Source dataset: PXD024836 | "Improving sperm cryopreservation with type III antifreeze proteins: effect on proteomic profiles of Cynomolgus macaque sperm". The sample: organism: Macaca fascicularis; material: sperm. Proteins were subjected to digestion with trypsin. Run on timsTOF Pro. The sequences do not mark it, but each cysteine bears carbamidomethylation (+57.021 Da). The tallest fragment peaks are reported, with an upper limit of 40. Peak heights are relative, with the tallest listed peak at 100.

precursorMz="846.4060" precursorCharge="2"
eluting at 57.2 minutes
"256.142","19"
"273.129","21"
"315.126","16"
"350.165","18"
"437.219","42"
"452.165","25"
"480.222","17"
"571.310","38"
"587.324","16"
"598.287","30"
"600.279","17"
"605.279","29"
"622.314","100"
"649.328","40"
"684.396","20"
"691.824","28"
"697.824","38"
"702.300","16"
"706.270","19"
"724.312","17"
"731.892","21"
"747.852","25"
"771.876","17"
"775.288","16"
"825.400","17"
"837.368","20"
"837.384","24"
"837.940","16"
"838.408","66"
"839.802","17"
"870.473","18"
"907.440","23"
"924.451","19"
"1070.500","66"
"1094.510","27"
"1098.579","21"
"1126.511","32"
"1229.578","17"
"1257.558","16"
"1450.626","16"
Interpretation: PTVHYNMGGIPTNYK
Estimated probability: 0.75
Observed mass: 1690.797 Da
Marked peaks: 598.287 [b5+], 622.314 [y5+], 691.824 [b13++], 697.824 [y12++], 1070.500 [b10+]